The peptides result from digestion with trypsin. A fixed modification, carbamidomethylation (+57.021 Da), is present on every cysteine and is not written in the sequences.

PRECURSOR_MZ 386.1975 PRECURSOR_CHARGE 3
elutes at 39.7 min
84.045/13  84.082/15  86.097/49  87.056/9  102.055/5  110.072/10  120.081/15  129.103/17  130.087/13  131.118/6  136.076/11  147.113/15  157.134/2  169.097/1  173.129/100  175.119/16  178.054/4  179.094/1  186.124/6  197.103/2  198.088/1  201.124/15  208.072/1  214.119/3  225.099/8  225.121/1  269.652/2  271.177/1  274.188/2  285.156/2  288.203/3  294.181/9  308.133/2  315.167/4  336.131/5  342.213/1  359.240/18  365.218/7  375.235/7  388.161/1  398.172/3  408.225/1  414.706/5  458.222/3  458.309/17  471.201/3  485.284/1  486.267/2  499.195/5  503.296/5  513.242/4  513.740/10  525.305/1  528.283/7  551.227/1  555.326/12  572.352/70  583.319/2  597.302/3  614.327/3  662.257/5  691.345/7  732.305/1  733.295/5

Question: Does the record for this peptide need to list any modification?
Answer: The answer is no.

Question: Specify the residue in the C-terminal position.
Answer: Lysine [K].

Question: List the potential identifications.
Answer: LQSHYYAFK [firm]

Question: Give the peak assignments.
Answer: 84.045 [imm(Q-NH3)], 84.082 [imm(K-NH3)], 86.097 [imm(L/I)], 110.072 [imm(H)], 120.081 [imm(F)], 129.103 [y1-H2O], 130.087 [y1-NH3], 136.076 [imm(Y)], 147.113 [y1], 225.121 [b2-NH3], 294.181 [y2], 365.218 [y3], 388.161 [internal-SHY], 398.172 [internal-YYA], 414.706 [y6^2], 458.222 [y7^2], 513.242 [y8-H2O^2], 513.740 [y8-NH3^2], 528.283 [y4], 551.227 [internal-SHYY], 691.345 [y5]